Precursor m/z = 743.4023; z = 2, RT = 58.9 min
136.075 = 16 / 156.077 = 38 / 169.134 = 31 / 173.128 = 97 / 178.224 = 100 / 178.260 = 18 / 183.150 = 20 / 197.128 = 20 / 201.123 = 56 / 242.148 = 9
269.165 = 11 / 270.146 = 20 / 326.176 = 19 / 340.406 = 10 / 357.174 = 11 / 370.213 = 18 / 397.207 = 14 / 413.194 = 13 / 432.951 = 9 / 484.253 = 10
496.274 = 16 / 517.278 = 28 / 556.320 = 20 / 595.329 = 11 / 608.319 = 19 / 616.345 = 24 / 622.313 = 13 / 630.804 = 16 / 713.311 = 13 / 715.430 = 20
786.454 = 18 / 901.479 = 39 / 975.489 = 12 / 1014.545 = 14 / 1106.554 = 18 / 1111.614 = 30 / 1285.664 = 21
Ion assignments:
- y_1 +H, 156.077
- y_2 +L, 269.165
- y_3 +T, 370.213
- y_4 +F, 517.278
- y_5 +V, 616.345
- y_7 +AV, 786.454
- y_8 +D, 901.479
- y_9 +L, 1014.545
- y_10 +P, 1111.614
- y_10^2, 556.320
- y_12 +SS, 1285.664
- b_2 +SL, 201.123
- b_3-H2O, 270.146
- b_4-H2O, 357.174
- a_2, 173.128
- internal PLDA, 397.207
- internal PLDAV, 496.274
Interpretation: SLSSPLDAVVFTLH [0.99]
PTMs: none | Chemical formula: C68H108N16O21 | Monoisotopic mass: 1484.7875 Da | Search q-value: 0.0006 | Observed mass: 1484.790 Da

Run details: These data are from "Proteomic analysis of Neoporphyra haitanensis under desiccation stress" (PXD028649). Origin (species): Pyropia haitanensis. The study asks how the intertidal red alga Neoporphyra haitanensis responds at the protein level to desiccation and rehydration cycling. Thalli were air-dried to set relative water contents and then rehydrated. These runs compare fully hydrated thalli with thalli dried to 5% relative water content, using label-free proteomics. Experimental condition: material: thalli; treatment: desiccation to 5% relative water content. Proteolysis: trypsin. Data were collected with HCD fragmentation on Orbitrap Fusion Lumos.